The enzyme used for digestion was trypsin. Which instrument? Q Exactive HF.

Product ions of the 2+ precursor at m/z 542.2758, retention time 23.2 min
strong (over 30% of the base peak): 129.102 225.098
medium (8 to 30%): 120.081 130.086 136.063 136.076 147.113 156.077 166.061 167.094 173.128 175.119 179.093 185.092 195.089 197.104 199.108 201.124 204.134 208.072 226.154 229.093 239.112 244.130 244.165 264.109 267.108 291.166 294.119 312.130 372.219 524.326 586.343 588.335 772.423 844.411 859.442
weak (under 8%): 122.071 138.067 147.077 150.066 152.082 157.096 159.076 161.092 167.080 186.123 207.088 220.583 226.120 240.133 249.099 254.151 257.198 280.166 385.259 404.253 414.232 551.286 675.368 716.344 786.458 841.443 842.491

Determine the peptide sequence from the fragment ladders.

From precursor m/z 542.2758 and charge 2+, the neutral mass comes to 1082.537 Da.

y-ion ladder, read starting at the C-terminus, from H2O plus a proton (19.018):
y1 147.113: +128.095 = K
y2 204.134: +57.021 = G
y3 291.166: +87.032 = S
y4 404.253: +113.087 = L/I
y6 588.335: +184.082 = a gap that could be P + S
y7 675.368: +87.033 = S
y8 772.423: +97.055 = P
Last y ion to whole peptide (MH+): 311.12 = an unassigned stretch

From the N-terminus, the b series, with one proton (1.007) as its origin:
b2 225.098: +224.091 = a gap that could be H + S
b3 312.130: +87.032 = S

Result: [224.091 Da]SPS[184.082 Da]LSGK, incomplete where a mass is shown. Each L may be isoleucine.

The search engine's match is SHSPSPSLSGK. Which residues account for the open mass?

224.091 Da is SH, whose residues add up to 224.091.
184.082 Da is PS, whose residues add up to 184.085.
Calculated mass 1082.536 Da; observed 1082.537 Da.

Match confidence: almost certain
Fragment assignments: 129.102 = y1-H2O; 130.086 = y1-NH3; 147.113 = y1; 186.123 = y2-H2O; 197.104 = a2; 204.134 = y2; 207.088 = b2-H2O; 225.098 = b2; 291.166 = y3; 294.119 = b3-H2O; 312.130 = b3; 404.253 = y4; 588.335 = y6; 675.368 = y7; 772.423 = y8; 841.443 = y9-H2O